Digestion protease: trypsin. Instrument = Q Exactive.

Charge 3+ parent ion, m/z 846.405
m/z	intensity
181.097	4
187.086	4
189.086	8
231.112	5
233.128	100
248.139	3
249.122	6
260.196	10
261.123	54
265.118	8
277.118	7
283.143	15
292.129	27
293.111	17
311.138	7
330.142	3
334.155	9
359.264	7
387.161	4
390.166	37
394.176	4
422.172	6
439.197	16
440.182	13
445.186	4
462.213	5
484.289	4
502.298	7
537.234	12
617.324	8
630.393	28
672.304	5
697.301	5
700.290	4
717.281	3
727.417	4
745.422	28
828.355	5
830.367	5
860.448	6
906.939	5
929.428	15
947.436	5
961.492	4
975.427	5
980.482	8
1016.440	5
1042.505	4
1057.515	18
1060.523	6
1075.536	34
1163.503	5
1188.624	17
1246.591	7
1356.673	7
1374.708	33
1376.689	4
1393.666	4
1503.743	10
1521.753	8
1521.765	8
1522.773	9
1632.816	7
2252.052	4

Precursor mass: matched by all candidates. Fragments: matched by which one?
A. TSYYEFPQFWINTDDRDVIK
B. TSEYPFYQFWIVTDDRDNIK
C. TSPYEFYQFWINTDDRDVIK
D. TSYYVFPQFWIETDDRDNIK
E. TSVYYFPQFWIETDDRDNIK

C, i.e. TSPYEFYQFWINTDDRDVIK. The matched b and y ions number 13 for A, 10 for B, 16 for C, 2 for D and 2 for E.

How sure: confident
Assigned peaks: 260.196 y2 +IK, 359.264 y3 +V, 630.393 y5 +RD, 745.422 y6 +D, 860.448 y7 +D, 961.492 y8 +T, 1075.536 y9 +N, 1188.624 y10 +I, 1374.708 y11 +W, 1521.765 y12 +F, 906.939 y14^2 +YQ, 980.482 y15^2 +F, 2252.052 y17 +YE, 189.086 b2 +TS, 1016.440 b8, 1163.503 b9 +F, 1057.515 y9-18, 1503.743 y12-18, 387.161 int(DDR), 390.166 int(PYE), 422.172 int(YEF-18), 439.197 int(FYQ), 440.182 int(YEF), 462.213 int(QFW), 484.289 int(RDVI), 537.234 int(PYEF), 828.355 int(PYEFYQ), 1522.773 y12 iso1